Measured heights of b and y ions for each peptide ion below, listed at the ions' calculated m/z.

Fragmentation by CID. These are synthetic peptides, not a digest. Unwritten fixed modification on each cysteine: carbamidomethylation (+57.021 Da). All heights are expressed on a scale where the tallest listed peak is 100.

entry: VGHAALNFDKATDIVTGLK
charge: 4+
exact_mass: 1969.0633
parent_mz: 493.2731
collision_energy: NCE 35
mass: [418.266,727.375,670.833,517.334,654.364,518.275,447.558,776.910,317.218,711.385,259.171,474.593,580.830,663.357,549.314,436.230,436.578,315.713,613.320,209.637,630.419,332.182,405.716,463.230,512.287,767.927,523.316,409.216,275.161,745.445,562.796,260.197,605.332,373.226,855.944,365.193,608.660,423.750,147.113,810.426,925.453,294.156,527.277,846.493,375.533,349.213,559.645,917.530,459.269,387.556,838.965,570.965,157.097,827.433,183.100,159.113,803.446,218.619,1160.652,1340.659,907.494,1053.548,1124.585,1225.632]
int: [100,78,76,60,40,38,20,19,17,16,13,13,12,10,8,7,7,7,6,6,6,5,4,3,3,3,3,3,2,2,2,2,1,1,1,1,1,1,1,1,1,1,1,1,1,1,1,1,1,1,1,1,1,1,1,1,1,1,1,1,1,1,1,1]
label: ["y4","b14^2","b13^2","y5","y12^2","b15^3","b13^3","b15^2","y3","y13^2","y5^2","y13^3","y11^2","b7","b6","b5","y12^3","y6^2","b12^2","y4^2","y6","b7^2","b8^2","b9^2","y14^3","y14^2","y10^2","b12^3","b6^2","y7","b11^2","y2","y17^3","y7^2","b17^2","b4","b18^3","y8^2","y1","b8","b9","b3","b10^2","y8","b11^3","y10^3","y16^3","y9","y9^2","y11^3","y16^2","b17^3","b2","b16^2","b4^2","y3^2","y15^2","b5^2","y11","b13","y17^2","b10","b11","b12"]

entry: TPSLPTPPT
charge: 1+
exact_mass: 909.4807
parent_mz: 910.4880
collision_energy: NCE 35
mass: [314.171,597.324,512.271,399.224,625.356,791.430,694.377,809.440,496.277,712.388,415.219,286.140]
int: [100,77,70,13,12,8,5,4,3,3,2,1]
label: ["y3","b6","y5","b4","y6","b8","b7","y8","b5","y7","y4","b3"]

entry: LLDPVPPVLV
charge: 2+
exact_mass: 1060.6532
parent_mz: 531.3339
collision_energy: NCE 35
mass: [524.344,538.324,831.497,944.582,342.202,231.170,720.465,635.376,427.292,835.492,227.175,439.255,732.429,330.239]
int: [100,54,26,11,9,9,4,4,3,2,1,1,1,1]
label: ["y5","b5","b8","b9","b3","y2","y7","b6","y4","y8","b2","b4","b7","y3"]

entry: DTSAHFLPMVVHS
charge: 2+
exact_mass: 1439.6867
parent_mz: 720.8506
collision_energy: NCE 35
mass: [1198.593,668.329,782.423,669.339,772.362,659.278,663.337,929.491,1099.524,533.779,512.210,1066.550,243.109,599.800,342.177,612.813,1000.456,569.297,550.266,572.286,441.246,335.173,375.151,869.415,1137.587,1224.619,465.249,500.731,304.114,330.143,217.082]
int: [100,96,90,69,63,62,41,40,35,27,25,18,14,12,10,9,7,7,7,6,3,2,2,2,2,1,1,1,1,1,1]
label: ["b11","b12^2","y7","y6","b7","b6","y12^2","y8","b10","y9^2","b5","y9","y2","b11^2","y3","y11^2","b9","y10^2","b10^2","y5","y4","y6^2","b4","b8","y10","y11","y8^2","b9^2","b3","b6^2","b2"]

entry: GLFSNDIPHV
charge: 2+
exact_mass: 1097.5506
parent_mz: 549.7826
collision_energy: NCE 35
mass: [464.730,465.282,352.198,519.256,491.243,781.384,747.367,580.309,928.452,694.352,405.213,318.181,634.283,981.479,391.196,171.113,255.145,521.272,347.680,844.420]
int: [100,100,53,45,33,24,22,12,12,11,11,11,9,7,4,4,4,2,1,1]
label: ["y8^2","y4","y3","b5","b9^2","y7","b7","y5","y8","y6","b4","b3","b6","b9","y7^2","b2","y2","y9^2","y6^2","b8"]

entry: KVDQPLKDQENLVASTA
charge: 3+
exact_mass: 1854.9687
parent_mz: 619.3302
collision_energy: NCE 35
mass: [833.444,789.928,754.409,883.968,526.790,704.875,591.312,278.135,191.103,349.172,471.256,448.240,561.324,681.393,648.333,864.444,757.396,675.367,343.198,924.515,804.410,341.200,693.367,405.248,462.761,1047.495,932.468,1052.573,228.171]
int: [100,89,79,52,21,15,8,6,5,4,3,3,3,2,2,2,1,1,1,1,1,1,1,1,1,1,1,1,1]
label: ["b15^2","b14^2","b13^2","b16^2","b9^2","b12^2","b10^2","y3","y2","y4","b4","y5","y6","b6","b11^2","y16^2","y14^2","y7","b3","b8","y8","b6^2","y13^2","b7^2","b8^2","y10","y9","b9","b2"]

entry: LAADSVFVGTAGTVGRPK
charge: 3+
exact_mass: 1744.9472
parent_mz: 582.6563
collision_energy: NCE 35
mass: [745.902,688.388,595.338,644.872,185.128,557.293,472.270,521.804,371.193,556.357,256.166,458.225,714.426,457.288,657.404,704.361,244.166,943.532,751.902,785.463,329.206,803.430,393.235,229.148,961.499,1032.536,860.451,357.716,278.682,1042.600,443.759,800.428,400.267,1189.669,886.510,1289.674,1190.605,1288.737]
int: [100,34,34,26,20,11,8,7,7,6,5,5,4,3,3,2,1,1,1,1,1,1,1,1,1,1,1,1,1,1,1,1,1,1,1,1,1,1]
label: ["y15^2","y14^2","y12^2","y13^2","b2","b6","y10^2","y11^2","b4","y5","b3","b5","y7","y4","y6","b7","y2","y10","b16^2","y8","y6^2","b8","y8^2","y4^2","b10","b11","b9","y7^2","y5^2","y11","y9^2","b17^2","y3","y12","y9","b14","b13","y13"]

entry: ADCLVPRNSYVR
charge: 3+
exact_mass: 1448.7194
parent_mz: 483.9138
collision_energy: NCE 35
mass: [446.243,495.778,632.335,552.320,559.254,460.186,689.848,347.102,187.071,463.729,397.717,437.251,524.283,638.311,638.326,274.187,588.777,656.307,175.119,507.245,219.129,794.427]
int: [100,41,38,28,15,12,12,11,5,3,3,2,2,1,1,1,1,1,1,1,1,1]
label: ["y7^2","y8^2","y10^2","y9^2","b5","b4","y11^2","b3","b2","b8^2","y6^2","y3","y4","b11^2","y5","y2","b10^2","b6","y1","b9^2","y3^2","y6"]